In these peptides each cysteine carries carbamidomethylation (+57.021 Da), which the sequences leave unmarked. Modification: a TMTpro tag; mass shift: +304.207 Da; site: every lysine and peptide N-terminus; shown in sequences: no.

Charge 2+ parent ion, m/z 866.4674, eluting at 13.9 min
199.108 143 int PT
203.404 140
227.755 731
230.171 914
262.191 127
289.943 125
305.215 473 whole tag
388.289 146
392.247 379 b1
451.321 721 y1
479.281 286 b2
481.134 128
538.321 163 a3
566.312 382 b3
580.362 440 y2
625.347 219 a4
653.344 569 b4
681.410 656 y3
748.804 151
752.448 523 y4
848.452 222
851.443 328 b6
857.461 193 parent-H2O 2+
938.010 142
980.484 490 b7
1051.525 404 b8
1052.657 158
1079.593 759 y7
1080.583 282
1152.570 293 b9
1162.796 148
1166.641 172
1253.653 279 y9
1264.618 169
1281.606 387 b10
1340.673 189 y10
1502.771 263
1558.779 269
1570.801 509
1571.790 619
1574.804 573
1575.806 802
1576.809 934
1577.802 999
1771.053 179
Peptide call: SSSSPTEATEK, almost certain, 99%
Modified residues: only the fixed ones
Molecular formula: C60[13C]14H124N14[15N]4O28
Precursor mass error: +1.1 ppm
Matched intensity: 48%
Protein's organism: Homo sapiens
Precursor neutral mass: 1730.920 Da

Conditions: In terms of species, the sample is from Homo sapiens. Sample details: material: cells. Digestion was done with trypsin. Spectra were acquired by HCD fragmentation.